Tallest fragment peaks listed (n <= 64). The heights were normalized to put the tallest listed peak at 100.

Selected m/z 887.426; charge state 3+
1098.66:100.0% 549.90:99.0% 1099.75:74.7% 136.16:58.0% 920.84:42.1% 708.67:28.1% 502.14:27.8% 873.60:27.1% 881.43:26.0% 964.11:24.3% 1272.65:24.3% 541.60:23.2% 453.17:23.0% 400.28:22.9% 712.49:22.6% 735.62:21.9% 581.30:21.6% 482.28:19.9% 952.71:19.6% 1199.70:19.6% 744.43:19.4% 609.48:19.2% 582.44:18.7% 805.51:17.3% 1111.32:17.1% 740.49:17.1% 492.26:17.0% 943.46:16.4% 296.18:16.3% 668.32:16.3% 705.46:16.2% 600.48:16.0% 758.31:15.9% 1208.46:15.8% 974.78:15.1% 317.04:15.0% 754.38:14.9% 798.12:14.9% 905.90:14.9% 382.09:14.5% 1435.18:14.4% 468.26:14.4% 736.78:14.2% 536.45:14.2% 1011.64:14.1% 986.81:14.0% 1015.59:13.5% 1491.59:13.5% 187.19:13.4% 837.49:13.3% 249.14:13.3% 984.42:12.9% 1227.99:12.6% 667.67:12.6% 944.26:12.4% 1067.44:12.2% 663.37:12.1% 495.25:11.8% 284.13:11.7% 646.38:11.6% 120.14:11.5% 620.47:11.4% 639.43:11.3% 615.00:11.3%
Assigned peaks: 120.14 (immonium F), 136.16 (immonium Y), 400.28 (b5-18), 453.17 (y3), 549.90 (y9^2), 581.30 (y5), 600.48 (y10^2), 740.49 (b8-18), 744.43 (y6), 758.31 (b8), 873.60 (y7), 1098.66 (y9), 1099.75 (y9 13C), 1199.70 (y10)
Matches:
1) SGATTINLPDTVGYATPQEYGAMFR	90%
Modifications: none
Chemical formula: C117H178N30O39S
Monoisotopic mass: 2659.2588 Da
Intensity explained: 39%
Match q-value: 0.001
Precursor neutral mass: 2659.256 Da

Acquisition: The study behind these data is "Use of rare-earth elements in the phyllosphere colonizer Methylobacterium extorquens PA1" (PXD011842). The sample is from Methylorubrum extorquens PA1. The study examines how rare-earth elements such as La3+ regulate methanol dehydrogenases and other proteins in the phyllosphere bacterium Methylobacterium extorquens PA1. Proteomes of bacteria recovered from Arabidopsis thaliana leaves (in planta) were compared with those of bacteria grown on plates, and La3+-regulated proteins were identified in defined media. The sample: strain: PA1; material: bacterial cells. The proteins were cleaved with trypsin. Instrument: Orbitrap Fusion (fragmentation by HCD). Fragment m/z values are accurate only to about 0.5.